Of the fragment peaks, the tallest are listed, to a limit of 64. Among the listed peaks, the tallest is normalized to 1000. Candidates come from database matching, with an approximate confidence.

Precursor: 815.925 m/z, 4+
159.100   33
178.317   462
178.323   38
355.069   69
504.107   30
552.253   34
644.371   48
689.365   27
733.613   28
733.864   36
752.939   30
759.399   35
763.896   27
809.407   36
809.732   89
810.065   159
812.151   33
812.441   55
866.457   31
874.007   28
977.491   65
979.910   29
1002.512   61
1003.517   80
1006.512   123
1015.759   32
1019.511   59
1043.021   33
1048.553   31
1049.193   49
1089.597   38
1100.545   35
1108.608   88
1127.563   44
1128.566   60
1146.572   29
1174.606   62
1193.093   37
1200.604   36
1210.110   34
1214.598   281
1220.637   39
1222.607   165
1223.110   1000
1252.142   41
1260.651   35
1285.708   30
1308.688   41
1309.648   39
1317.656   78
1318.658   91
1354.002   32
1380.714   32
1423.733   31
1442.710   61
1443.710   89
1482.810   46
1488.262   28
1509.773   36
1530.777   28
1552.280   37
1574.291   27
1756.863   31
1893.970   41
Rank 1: VEELRDLVHAEEADLVIFNHTLTPSQER - 90%
PTMs: none
Molecular formula: C142H226N40O48
Matched intensity: 13%
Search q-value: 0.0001
Peak annotations: [(159.100, "z1"), (644.371, "c5"), (759.399, "c6"), (977.491, "z17^2"), (1048.553, "c18^2"), (1049.193, "z27^3"), (1108.608, "c9"), (1252.142, "z22^2"), (1308.688, "c11"), (1309.648, "z23^2"), (1317.656, "y23^2"), (1423.733, "c25^2"), (1552.280, "c27^2")]

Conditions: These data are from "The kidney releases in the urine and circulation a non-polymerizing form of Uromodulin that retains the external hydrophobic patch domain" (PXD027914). Sample details: organism: Homo sapiens; method: Orbitrap Fusion Lumos, trypsin digest, EThcD. Proteolytic enzyme: trypsin. The technique used to fragment the peptides was EThcD.